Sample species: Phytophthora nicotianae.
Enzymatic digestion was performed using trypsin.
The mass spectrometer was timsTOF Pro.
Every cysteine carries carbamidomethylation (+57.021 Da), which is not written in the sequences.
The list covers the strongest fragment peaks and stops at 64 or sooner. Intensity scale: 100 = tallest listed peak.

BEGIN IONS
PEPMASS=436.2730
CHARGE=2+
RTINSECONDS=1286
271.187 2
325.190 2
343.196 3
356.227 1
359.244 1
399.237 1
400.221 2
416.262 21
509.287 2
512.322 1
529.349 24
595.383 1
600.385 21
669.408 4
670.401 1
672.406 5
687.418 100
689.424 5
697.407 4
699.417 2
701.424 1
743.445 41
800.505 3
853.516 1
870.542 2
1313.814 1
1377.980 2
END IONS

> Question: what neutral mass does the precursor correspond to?
Multiplying (m/z − 1.00728) by 2 gives a neutral mass of 870.531 Da.

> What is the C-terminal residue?
R = arginine.

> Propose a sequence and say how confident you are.
1) ALSAIGALR [confident, 99%]

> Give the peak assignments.
325.190 -> b4-18, 343.196 -> b4, 359.244 -> y3, 399.237 -> y4-17, 416.262 -> y4, 512.322 -> y5-17, 529.349 -> y5, 600.385 -> y6, 669.408 -> y7-18, 670.401 -> y7-17, 687.418 -> y7, 800.505 -> y8